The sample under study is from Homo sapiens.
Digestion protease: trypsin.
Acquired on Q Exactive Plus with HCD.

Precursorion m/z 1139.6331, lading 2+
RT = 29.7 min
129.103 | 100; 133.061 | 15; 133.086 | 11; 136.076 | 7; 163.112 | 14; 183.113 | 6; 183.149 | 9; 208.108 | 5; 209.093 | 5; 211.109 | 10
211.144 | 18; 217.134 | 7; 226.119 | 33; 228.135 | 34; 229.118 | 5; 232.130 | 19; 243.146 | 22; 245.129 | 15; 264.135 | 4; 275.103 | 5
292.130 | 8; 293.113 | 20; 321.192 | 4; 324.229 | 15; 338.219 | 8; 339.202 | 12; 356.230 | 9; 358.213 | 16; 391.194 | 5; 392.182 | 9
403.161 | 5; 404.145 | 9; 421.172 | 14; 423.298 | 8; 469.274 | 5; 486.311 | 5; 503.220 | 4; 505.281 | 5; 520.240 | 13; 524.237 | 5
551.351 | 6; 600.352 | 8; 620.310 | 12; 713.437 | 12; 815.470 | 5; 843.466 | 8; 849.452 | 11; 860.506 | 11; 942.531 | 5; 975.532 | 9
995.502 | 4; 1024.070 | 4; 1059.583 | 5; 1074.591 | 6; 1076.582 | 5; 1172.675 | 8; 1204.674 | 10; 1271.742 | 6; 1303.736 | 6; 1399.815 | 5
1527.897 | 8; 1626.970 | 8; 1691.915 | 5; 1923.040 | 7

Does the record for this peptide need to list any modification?
Negative.

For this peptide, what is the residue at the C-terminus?
Asparagine, N.

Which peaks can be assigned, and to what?
y1+	133.06
y2+	232.13
y4+	524.24
y9+	1074.59
y11+	1303.74
y16+	1923.04
b2+	228.14
b3+	356.23
b5+	600.35
b6+	713.44
b7+	860.51
b8+	975.53
b9+	1076.58
b10+	1204.67
b13+	1527.90
b14+	1626.97
b17++	1024.07
b2-NH3+	211.11
b3-H2O+	338.22
b3-NH3+	339.20
int(PLI)	324.23
int(PFL)	358.21
int(YEV)	392.18
int(QYE-H2O)	403.16
int(QYE)	421.17
int(PLIV)	423.30
int(KPFL)	486.31
int(PFLF)	505.28
int(VQYE)	520.24
int(PFLFD)	620.31
Y immonium	136.08

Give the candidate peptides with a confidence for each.
LNKPFLFDTKPLIVQYEVN
Est. probability: 99%

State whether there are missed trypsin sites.
Missed sites: 0.

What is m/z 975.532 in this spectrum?
Assignment for m/z 975.532: b8+, i.e. the first 8 residues (LNKPFLFD), charge 1+.

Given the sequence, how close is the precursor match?
The theoretical value, m/z 1139.6277, yields a relative error of +4.7 ppm.